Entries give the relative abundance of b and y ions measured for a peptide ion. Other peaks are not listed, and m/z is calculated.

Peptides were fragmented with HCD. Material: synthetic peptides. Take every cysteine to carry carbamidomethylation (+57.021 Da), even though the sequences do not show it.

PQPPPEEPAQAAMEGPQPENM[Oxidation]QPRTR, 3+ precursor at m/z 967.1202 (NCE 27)
> 175.12 | 0.02 "y1+"
> 226.12 | 1.00 "b2+"
> 323.17 | 0.07 "b3+"
> 420.22 | 0.03 "b4+"
> 459.73 | 0.02 "y7++"
> 572.78 | 0.02 "y9++"
> 713.85 | 0.12 "y12++"
> 879.41 | 0.04 "y15++"
> 1063.00 | 0.10 "y19++"
> 1127.52 | 0.06 "y20++"
> 1240.57 | 0.14 "y22++"
> 1289.09 | 0.13 "y23++"
> 1337.62 | 0.27 "y24++"

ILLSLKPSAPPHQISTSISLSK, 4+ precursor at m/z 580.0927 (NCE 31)
> 147.11 | 0.21 "y1+"
> 227.18 | 0.43 "b2+"
> 234.14 | 0.10 "y2+"
> 347.23 | 0.02 "y3+"
> 434.26 | 0.07 "y4+"
> 489.27 | 0.03 "y14+++"
> 518.28 | 0.03 "y15+++"
> 550.63 | 0.05 "y16+++"
> 593.33 | 0.10 "y17+++"
> 600.83 | 0.03 "y11++"
> 649.36 | 0.03 "y12++"
> 660.04 | 0.20 "y19+++"
> 697.73 | 1.00 "y20+++"
> 697.89 | 0.31 "y13++"
> 733.40 | 0.08 "y14++"
> 735.42 | 0.36 "y7+"
> 735.43 | 0.36 "y21+++"
> 776.92 | 0.05 "y15++"
> 822.46 | 0.15 "y8+"
> 825.45 | 0.84 "y16++"
> 889.49 | 0.05 "y17++"
> 935.54 | 0.14 "y9+"
> 989.55 | 0.04 "y19++"
> 1063.60 | 0.08 "y10+"

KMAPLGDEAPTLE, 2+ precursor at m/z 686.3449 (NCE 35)
> 148.06 | 0.75 "y1+"
> 260.14 | 0.05 "b2+"
> 261.14 | 0.96 "y2+"
> 331.18 | 0.33 "b3+"
> 357.19 | 0.03 "b7++"
> 362.19 | 0.08 "y3+"
> 421.71 | 0.05 "b8++"
> 428.23 | 0.04 "b4+"
> 457.23 | 0.05 "b9++"
> 459.24 | 0.71 "y4+"
> 505.75 | 0.06 "b10++"
> 530.28 | 0.07 "y5+"
> 541.32 | 0.14 "b5+"
> 556.28 | 0.06 "b11++"
> 598.34 | 0.08 "b6+"
> 612.82 | 0.01 "b12++"
> 713.37 | 0.20 "b7+"
> 842.41 | 0.33 "b8+"
> 913.44 | 1.00 "b9+"
> 1010.50 | 0.01 "b10+"
> 1041.51 | 0.04 "y10+"
> 1111.55 | 0.47 "b11+"
> 1112.55 | 0.20 "y11+"
> 1224.63 | 0.04 "b12+"

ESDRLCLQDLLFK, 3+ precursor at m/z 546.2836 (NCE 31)
> 147.11 | 0.49 "y1+"
> 294.18 | 0.84 "y2+"
> 381.17 | 0.10 "b6++"
> 407.27 | 0.37 "y3+"
> 520.35 | 0.38 "y4+"
> 635.38 | 1.00 "y5+"
> 710.88 | 0.27 "y11++"
> 754.40 | 0.34 "y12++"
> 761.32 | 0.24 "b6+"
> 763.43 | 0.72 "y6+"
> 874.41 | 0.12 "b7+"
> 876.52 | 0.39 "y7+"
> 1036.55 | 0.14 "y8+"

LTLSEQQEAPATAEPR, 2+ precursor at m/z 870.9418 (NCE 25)
> 175.12 | 0.01 "y1+"
> 215.14 | 0.06 "b2+"
> 272.17 | 0.27 "y2+"
> 328.22 | 0.02 "b3+"
> 401.21 | 0.14 "y3+"
> 415.26 | 0.05 "b4+"
> 472.25 | 0.10 "y4+"
> 535.27 | 0.01 "y10++"
> 544.30 | 0.06 "b5+"
> 573.30 | 0.10 "y5+"
> 599.30 | 0.04 "y11++"
> 644.34 | 0.03 "y6+"
> 663.82 | 0.02 "y12++"
> 672.36 | 0.08 "b6+"
> 707.33 | 0.05 "y13++"
> 741.39 | 1.00 "y7+"
> 763.88 | 0.14 "y14++"
> 800.41 | 0.10 "b7+"
> 812.43 | 0.44 "y8+"
> 814.40 | 0.03 "y15++"
> 929.46 | 0.11 "b8+"
> 941.47 | 0.37 "y9+"
> 1000.49 | 0.17 "b9+"
> 1069.53 | 0.31 "y10+"
> 1097.55 | 0.01 "b10+"
> 1168.58 | 0.02 "b11+"
> 1197.59 | 0.21 "y11+"
> 1269.63 | 0.02 "b12+"
> 1326.63 | 0.10 "y12+"
> 1340.67 | 0.03 "b13+"
> 1413.66 | 0.12 "y13+"
> 1469.71 | 0.04 "b14+"
> 1526.74 | 0.02 "y14+"

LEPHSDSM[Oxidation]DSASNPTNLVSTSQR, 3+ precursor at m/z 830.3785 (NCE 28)
> 175.12 | 0.06 "y1+"
> 243.13 | 0.02 "b2+"
> 303.18 | 0.04 "y2+"
> 390.21 | 0.12 "y3+"
> 491.26 | 0.20 "y4+"
> 514.70 | 0.04 "b9++"
> 551.80 | 0.62 "y10++"
> 558.22 | 0.11 "b10++"
> 564.28 | 0.04 "b5+"
> 578.29 | 1.00 "y5+"
> 593.74 | 0.08 "b11++"
> 608.82 | 0.06 "y11++"
> 637.25 | 0.04 "b12++"
> 677.36 | 0.99 "y6+"
> 694.28 | 0.09 "b13++"
> 731.37 | 0.02 "y14++"
> 742.80 | 0.08 "b14++"
> 766.34 | 0.03 "b7+"
> 790.44 | 0.32 "y7+"
> 793.33 | 0.06 "b15++"
> 850.35 | 0.07 "b16++"
> 904.48 | 0.46 "y8+"
> 906.89 | 0.22 "b17++"
> 913.37 | 0.02 "b8+"
> 1005.53 | 0.18 "y9+"
> 1028.40 | 0.06 "b9+"
> 1102.59 | 0.64 "y10+"
> 1115.43 | 0.06 "b10+"
> 1186.47 | 0.15 "b11+"
> 1216.63 | 0.07 "y11+"
> 1273.50 | 0.10 "b12+"
> 1303.66 | 0.05 "y12+"
> 1387.54 | 0.33 "b13+"

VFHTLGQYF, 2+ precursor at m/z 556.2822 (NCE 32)
> 166.09 | 1.00 "y1+"
> 247.14 | 0.01 "b2+"
> 328.18 | 0.01 "b6++"
> 329.15 | 0.49 "y2+"
> 384.20 | 0.32 "b3+"
> 392.21 | 0.05 "b7++"
> 485.25 | 0.32 "b4+"
> 598.33 | 0.24 "b5+"
> 655.36 | 0.27 "b6+"
> 783.41 | 0.79 "b7+"
> 865.42 | 0.01 "y7+"
> 946.48 | 0.19 "b8+"

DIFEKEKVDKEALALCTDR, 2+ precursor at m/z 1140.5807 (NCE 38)
> 175.12 | 0.91 "y1+"
> 229.12 | 1.00 "b2+"
> 290.15 | 0.06 "y2+"
> 376.19 | 0.57 "b3+"
> 391.19 | 0.12 "y3+"
> 505.23 | 0.19 "b4+"
> 551.22 | 0.21 "y4+"
> 633.32 | 0.09 "b5+"
> 664.31 | 0.21 "y5+"
> 735.35 | 0.45 "y6+"
> 762.37 | 0.38 "b6+"
> 848.43 | 0.26 "y7+"
> 888.47 | 0.22 "y15++"
> 890.46 | 0.07 "b7+"
> 919.47 | 0.62 "y8+"
> 989.53 | 0.09 "b8+"
> 1026.53 | 0.11 "y17++"
> 1048.51 | 0.40 "y9+"
> 1176.60 | 0.81 "y10+"
> 1291.63 | 0.53 "y11+"
> 1390.70 | 0.44 "y12+"
> 1518.79 | 0.19 "y13+"

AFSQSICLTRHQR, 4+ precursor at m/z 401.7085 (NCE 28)
> 175.12 | 0.11 "y1+"
> 219.11 | 0.07 "b2+"
> 306.14 | 0.02 "b3+"
> 324.17 | 0.05 "y7+++"
> 349.20 | 0.08 "y5++"
> 405.74 | 0.22 "y6++"
> 440.24 | 0.02 "y3+"
> 477.24 | 0.11 "b12+++"
> 485.75 | 1.00 "y7++"
> 521.24 | 0.05 "b5+"
> 542.30 | 0.19 "y8++"
> 585.81 | 0.60 "y9++"
> 649.84 | 0.09 "y10++"
> 693.36 | 0.08 "y11++"

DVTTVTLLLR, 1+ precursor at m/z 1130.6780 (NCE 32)
> 175.12 | 0.72 "y1+"
> 215.10 | 0.09 "b2+"
> 288.20 | 0.07 "y2+"
> 316.15 | 0.07 "b3+"
> 401.29 | 0.10 "y3+"
> 417.20 | 0.15 "b4+"
> 514.37 | 0.12 "y4+"
> 516.27 | 0.10 "b5+"
> 615.42 | 0.07 "y5+"
> 617.31 | 0.26 "b6+"
> 714.49 | 0.06 "y6+"
> 730.40 | 0.08 "b7+"
> 815.53 | 0.06 "y7+"
> 843.48 | 0.08 "b8+"
> 916.58 | 0.05 "y8+"
> 1015.65 | 1.00 "y9+"

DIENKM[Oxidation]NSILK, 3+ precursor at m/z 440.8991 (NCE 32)
> 147.11 | 1.00 "y1+"
> 187.14 | 0.01 "y3++"
> 229.12 | 0.34 "b2+"
> 260.20 | 0.71 "y2+"
> 358.16 | 0.02 "b3+"
> 373.28 | 0.12 "y3+"
> 425.25 | 0.20 "y7++"
> 460.31 | 0.14 "y4+"
> 482.27 | 0.22 "y8++"
> 546.79 | 0.18 "y9++"
> 574.36 | 0.20 "y5+"
> 600.30 | 0.02 "b5+"
> 603.33 | 0.01 "y10++"
> 721.39 | 0.19 "y6+"
> 849.49 | 0.07 "y7+"
> 963.53 | 0.01 "y8+"

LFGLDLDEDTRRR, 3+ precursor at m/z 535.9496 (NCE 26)
> 175.12 | 0.03 "y1+"
> 261.16 | 0.12 "b2+"
> 294.69 | 0.03 "y4++"
> 318.18 | 0.05 "b3+"
> 331.22 | 0.01 "y2+"
> 352.20 | 0.01 "y5++"
> 416.72 | 0.05 "y6++"
> 431.27 | 0.01 "b4+"
> 474.24 | 0.01 "y7++"
> 530.78 | 0.06 "y8++"
> 546.29 | 0.01 "b5+"
> 588.29 | 0.13 "y9++"
> 644.83 | 0.06 "y10++"
> 659.38 | 0.01 "b6+"
> 673.34 | 1.00 "y11++"
> 703.40 | 0.01 "y5+"
> 716.36 | 0.01 "b12++"
> 746.88 | 0.26 "y12++"
> 774.40 | 0.01 "b7+"
> 1018.47 | 0.01 "b9+"

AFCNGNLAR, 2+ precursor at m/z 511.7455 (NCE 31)
> 175.12 | 0.11 "y1+"
> 219.11 | 0.15 "b2+"
> 237.15 | 0.01 "y4++"
> 246.16 | 0.11 "y2+"
> 359.24 | 0.07 "y3+"
> 379.14 | 0.06 "b3+"
> 402.69 | 0.15 "y7++"
> 473.28 | 0.07 "y4+"
> 476.23 | 0.04 "y8++"
> 530.30 | 0.35 "y5+"
> 550.21 | 0.01 "b5+"
> 644.35 | 0.65 "y6+"
> 777.33 | 0.01 "b7+"
> 804.38 | 1.00 "y7+"
> 951.45 | 0.01 "y8+"